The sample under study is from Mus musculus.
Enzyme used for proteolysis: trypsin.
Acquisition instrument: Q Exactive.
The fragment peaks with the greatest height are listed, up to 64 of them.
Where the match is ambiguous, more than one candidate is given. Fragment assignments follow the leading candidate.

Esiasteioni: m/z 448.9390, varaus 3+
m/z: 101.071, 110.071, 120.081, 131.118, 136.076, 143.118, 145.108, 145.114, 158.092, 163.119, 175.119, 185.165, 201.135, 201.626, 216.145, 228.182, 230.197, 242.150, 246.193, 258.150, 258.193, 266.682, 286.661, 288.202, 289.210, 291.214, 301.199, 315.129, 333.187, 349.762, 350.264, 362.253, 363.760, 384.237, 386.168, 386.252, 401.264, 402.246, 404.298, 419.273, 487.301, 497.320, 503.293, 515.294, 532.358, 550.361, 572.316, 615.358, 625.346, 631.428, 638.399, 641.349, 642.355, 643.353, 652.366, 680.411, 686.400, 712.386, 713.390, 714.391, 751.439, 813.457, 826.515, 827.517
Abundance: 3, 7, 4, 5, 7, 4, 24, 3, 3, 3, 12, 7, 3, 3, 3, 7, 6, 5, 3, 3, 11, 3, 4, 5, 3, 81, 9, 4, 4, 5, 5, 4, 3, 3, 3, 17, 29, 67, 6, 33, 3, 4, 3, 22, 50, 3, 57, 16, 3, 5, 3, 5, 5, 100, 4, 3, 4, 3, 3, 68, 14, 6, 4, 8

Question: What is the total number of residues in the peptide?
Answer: Residue count: 10.

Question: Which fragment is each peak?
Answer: 101.071 -> imm. Q | 145.108 -> whole tag | 201.626 -> y(2)-17(2+) | 230.197 -> a(1) | 242.150 -> LQ internal | 258.193 -> b(1) | 266.682 -> y(3)(2+) | 291.214 -> y(1) | 315.129 -> QEG internal | 386.168 -> QEGA internal | 386.252 -> b(2) | 401.264 -> y(2)-18 | 402.246 -> y(2)-17 | 419.273 -> y(2) | 487.301 -> a(3) | 515.294 -> b(3) | 532.358 -> y(3) | 572.316 -> b(4) | 615.358 -> a(5) | 625.346 -> b(5)-18 | 631.428 -> y(4) | 643.353 -> b(5) | 686.400 -> a(6) | 714.391 -> b(6) | 813.457 -> b(7)

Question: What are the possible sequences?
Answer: (itraq4)-IQEGAAVLQK(itraq4) [0.99]

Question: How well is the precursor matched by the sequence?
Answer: We calculate m/z 448.9412, so the error is -4.8 ppm.

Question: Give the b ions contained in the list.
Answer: b1, b2, b3, b4, b5, b6 and b7.